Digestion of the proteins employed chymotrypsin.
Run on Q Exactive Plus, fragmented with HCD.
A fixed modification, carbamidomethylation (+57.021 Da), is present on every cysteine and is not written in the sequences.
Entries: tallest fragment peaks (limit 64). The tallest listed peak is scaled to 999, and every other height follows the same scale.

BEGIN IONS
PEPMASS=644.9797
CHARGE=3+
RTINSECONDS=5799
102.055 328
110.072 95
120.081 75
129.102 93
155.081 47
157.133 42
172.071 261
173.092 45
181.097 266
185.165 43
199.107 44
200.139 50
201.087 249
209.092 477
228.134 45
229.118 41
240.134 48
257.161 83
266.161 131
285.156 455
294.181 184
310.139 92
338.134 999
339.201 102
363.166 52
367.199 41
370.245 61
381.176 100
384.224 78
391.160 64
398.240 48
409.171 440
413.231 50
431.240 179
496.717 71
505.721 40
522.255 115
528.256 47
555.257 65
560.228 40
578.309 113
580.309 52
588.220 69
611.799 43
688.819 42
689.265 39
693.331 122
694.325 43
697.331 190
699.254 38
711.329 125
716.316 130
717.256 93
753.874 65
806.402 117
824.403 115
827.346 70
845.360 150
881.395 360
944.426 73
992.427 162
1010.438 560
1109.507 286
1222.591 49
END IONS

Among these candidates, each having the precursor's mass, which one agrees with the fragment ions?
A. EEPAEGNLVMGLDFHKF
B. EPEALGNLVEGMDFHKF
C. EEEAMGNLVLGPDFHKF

Best fit: B
Count of matched b and y ions: 5 for A, 14 for B and 4 for C.

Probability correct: 99%
What each peak is: 294.18 y2, 431.24 y3, 578.31 y4, 693.33 y5, 881.40 y7, 1010.44 y8, 505.72 y8++, 1109.51 y9, 555.26 y9++, 1222.59 y10, 611.80 y10++, 697.33 y12++, 753.87 y13++, 711.33 b7, 413.23 y3-H2O, 992.43 y8-H2O, 496.72 y8-H2O++, 688.82 y12-NH3++, 209.09 b2-H2O, 338.13 b3-H2O, 409.17 b4-H2O, 522.26 b5-H2O, 806.40 b8-H2O, 102.06 a1, 199.11 a2, 172.07 internal GN, 173.09 internal EA-CO, 200.14 internal NL-CO, 201.09 internal EA, 228.13 internal NL, 229.12 internal VE, 266.16 internal HK, 285.16 internal LGN, 384.22 internal GNLV, 398.24 internal LGNL, 528.26 internal DFHK, 110.07 immonium H, 120.08 immonium F